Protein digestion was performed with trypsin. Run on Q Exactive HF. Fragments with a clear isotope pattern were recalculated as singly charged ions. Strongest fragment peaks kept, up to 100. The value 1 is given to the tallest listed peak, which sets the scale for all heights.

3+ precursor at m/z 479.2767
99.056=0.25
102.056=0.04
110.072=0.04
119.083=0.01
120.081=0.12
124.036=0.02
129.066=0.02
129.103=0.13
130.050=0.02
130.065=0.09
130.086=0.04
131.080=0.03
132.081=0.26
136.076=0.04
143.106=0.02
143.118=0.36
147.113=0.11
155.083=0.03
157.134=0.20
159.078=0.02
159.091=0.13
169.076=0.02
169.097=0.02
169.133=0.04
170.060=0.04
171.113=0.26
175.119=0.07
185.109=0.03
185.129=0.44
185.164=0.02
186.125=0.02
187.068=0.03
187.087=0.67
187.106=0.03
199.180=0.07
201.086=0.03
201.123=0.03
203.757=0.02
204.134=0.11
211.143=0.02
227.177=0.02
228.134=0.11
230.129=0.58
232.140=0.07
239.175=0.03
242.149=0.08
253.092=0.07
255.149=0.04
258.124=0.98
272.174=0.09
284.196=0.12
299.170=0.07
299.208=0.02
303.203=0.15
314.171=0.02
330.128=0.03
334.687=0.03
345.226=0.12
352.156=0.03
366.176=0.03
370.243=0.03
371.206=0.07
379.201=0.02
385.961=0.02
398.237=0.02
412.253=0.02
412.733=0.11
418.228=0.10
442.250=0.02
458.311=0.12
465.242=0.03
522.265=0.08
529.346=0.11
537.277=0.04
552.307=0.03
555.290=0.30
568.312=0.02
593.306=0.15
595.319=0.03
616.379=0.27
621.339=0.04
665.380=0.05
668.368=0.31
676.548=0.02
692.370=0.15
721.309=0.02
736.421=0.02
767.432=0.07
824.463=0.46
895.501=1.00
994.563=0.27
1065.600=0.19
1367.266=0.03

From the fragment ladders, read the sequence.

The precursor appears at m/z 479.2767 with charge 3+; its neutral mass is 1434.808 Da.

y series, C-terminal residue first, counted from water plus a proton (19.018):
y1 147.113: +128.095 = K
y2 204.134: +57.021 = G
y3 303.203: +99.069 = V
y4 418.228: +115.025 = D
y5 555.290: +137.062 = H
y6 668.368: +113.078 = L/I
y7 767.432: +99.064 = V
y8 824.463: +57.031 = G
y9 895.501: +71.038 = A
y10 994.563: +99.062 = V
y11 1065.600: +71.037 = A
Spacing between the final y ion and MH+: 370.22 = an unread stretch

b series, N-terminal residue first, counted from a proton (1.007):
b2 258.124: +257.117 = a mass that would fit A + W, or E + Q
b3 371.206: +113.082 = L/I
b4 442.250: +71.044 = A

Together the steps give (257.117 Da)LAVAGVLHDVGK, with each open stretch written as its mass. L is written for L/I.

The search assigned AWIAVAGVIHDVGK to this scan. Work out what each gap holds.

The gap of 257.117 is AW, calculated 257.116.
The peptide's calculated mass is 1434.798 Da.

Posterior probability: 90%
Labelled peaks: 147.113 [y1 +K], 204.134 [y2 +G], 303.203 [y3 +V], 418.228 [y4 +D], 555.290 [y5 +H], 668.368 [y6 +I], 334.687 [y6²⁺], 767.432 [y7 +V], 824.463 [y8 +G], 412.733 [y8²⁺], 895.501 [y9 +A], 994.563 [y10 +V], 1065.600 [y11 +A], 258.124 [b2 +AW], 371.206 [b3 +I], 442.250 [b4 +A], 129.103 [y1-H2O], 130.086 [y1-NH3], 186.125 [y2-H2O], 187.106 [y2-NH3], 537.277 [y5-H2O], 230.129 [a2], 129.066 [int(AG)], 143.118 [int(AV-CO)], 157.134 [int(IA-CO)], 171.113 [int(AV)], 185.129 [int(IA)], 228.134 [int(VAG)], 242.149 [int(AVA)], 253.092 [int(HD)], 284.196 [int(IAV)], 299.170 [int(AVAG)], 366.176 [int(IHD)], 465.242 [int(VIHD)], 110.072 [imm(H)], 159.091 [imm(W)]